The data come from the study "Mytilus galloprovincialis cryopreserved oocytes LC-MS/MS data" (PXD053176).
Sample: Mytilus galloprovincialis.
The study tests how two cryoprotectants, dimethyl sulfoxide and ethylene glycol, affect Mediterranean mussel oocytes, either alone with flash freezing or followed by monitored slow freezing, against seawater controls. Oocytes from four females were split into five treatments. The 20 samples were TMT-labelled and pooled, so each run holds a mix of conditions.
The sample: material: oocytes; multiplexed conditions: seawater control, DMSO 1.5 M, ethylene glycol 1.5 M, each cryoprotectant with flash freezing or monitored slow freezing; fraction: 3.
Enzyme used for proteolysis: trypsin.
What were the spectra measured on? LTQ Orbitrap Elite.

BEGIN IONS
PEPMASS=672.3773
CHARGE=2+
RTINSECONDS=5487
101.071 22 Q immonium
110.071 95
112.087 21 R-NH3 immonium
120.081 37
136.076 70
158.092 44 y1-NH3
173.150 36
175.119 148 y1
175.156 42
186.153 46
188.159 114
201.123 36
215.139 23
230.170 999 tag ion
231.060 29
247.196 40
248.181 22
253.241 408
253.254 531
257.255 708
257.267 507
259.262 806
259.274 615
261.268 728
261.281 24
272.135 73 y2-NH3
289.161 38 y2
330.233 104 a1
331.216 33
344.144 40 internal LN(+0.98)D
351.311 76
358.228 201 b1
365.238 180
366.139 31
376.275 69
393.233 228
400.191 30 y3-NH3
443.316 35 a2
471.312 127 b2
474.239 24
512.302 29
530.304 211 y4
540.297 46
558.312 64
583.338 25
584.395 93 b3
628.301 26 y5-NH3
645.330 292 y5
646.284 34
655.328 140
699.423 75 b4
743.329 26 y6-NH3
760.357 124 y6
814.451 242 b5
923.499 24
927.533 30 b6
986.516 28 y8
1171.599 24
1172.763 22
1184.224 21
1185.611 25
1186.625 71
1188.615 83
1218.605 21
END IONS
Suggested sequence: (+229.16)-QLLN(+0.98)DIQNR - 0.99
Formula: C54[13C]4H99N16[15N]O19 | Precursor mass error: -0.5 ppm | Matched intensity: 33% | Bond coverage: 8 of 8 | Measured neutral mass: 1342.740 Da | Order not shown by the fragments: none